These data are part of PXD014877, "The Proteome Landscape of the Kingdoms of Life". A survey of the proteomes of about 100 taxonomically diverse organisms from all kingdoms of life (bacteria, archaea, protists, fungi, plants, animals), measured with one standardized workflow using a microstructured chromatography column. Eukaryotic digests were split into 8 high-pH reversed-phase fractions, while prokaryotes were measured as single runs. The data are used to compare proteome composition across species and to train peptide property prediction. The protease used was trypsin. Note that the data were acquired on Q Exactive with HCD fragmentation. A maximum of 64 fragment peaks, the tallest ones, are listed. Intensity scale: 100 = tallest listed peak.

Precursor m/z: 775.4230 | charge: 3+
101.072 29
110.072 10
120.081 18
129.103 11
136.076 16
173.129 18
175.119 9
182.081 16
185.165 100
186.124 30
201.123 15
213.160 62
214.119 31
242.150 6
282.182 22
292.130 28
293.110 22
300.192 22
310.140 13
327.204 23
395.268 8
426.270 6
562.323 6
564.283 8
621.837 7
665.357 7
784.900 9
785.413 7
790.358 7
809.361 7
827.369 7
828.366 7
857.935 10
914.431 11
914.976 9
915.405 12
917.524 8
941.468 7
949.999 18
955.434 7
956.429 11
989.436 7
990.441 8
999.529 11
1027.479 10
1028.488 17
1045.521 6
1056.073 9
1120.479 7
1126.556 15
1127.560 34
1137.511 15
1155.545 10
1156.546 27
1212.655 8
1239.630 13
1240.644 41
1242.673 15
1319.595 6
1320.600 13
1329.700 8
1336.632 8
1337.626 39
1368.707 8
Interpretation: NVLVALEQQSPDIAQGVHLHR
Match confidence: high
Molecular formula: C101H166N32O31
Calculated mass: 2323.2397 Da
Precursor mass error: +3.2 ppm
Share of listed intensity explained: 23%
Bond coverage: 8 of 20
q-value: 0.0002
Protein: S-adenosylmethionine synthase (MAT1A, E1C735)
Order not fixed by the main ion series: N1-V2, A5-L6, E7-Q9, P11-V17, H18-H20
Peak labels:
175.119: y(1)
562.323: y(4)
1242.673: y(11)
621.837: y(11)^2
1329.700: y(12)
665.357: y(12)^2
857.935: y(15)^2
949.999: y(17)^2
999.529: y(18)^2
1056.073: y(19)^2
214.119: b(2)
327.204: b(3)
426.270: b(4)
784.900: y(14)-NH3^2
186.124: a(2)
101.072: immonium Q
110.072: immonium H